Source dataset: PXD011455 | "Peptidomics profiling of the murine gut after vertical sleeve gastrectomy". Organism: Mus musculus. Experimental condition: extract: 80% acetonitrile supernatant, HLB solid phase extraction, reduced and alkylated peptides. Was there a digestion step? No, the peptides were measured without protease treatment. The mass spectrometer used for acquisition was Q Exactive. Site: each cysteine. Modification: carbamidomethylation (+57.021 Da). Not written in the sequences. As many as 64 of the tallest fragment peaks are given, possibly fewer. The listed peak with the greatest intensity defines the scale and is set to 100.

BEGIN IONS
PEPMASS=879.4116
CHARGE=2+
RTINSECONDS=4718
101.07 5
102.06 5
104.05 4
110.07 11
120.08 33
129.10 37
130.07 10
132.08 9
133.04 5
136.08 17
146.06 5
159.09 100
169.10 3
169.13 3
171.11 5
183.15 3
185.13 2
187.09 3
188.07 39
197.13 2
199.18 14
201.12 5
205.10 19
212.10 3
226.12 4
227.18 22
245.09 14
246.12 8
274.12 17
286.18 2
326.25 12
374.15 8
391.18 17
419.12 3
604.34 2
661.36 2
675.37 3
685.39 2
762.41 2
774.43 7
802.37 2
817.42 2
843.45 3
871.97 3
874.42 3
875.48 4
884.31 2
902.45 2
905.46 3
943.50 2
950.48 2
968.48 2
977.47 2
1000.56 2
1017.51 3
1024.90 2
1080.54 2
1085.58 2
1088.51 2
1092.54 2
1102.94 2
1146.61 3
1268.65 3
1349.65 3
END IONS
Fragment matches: {"y1 +W": 205.10, "y2 +W": 391.18, "b2 +LL": 227.18, "b3 +V": 326.25, "b7": 774.43, "b8 +T": 875.48, "y1-H2O": 187.09, "b6-H2O": 685.39, "b9-H2O": 1017.51, "b13-H2O": 1349.65, "a2": 199.18, "internal-SW-CO": 246.12, "internal-SW": 274.12, "Imm-C(cam)": 133.04, "Imm-Y": 136.08, "Imm-W": 159.09}
ID: LLVVDYATCSSASWW 90%
Modified residues: only the fixed ones | Calculated monoisotopic mass: 1756.8131 Da | Precursor error: -2.5 ppm | Matched intensity: 48% | Cleavages seen: 6 of 14 | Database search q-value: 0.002 | Protein: Chymotrypsin-like elastase family member 2A (Cela2a, P05208) | Organism: Mus musculus | Observed mass: 1756.809 Da | Residues whose order the peaks leave open: V4-A7, C9-S13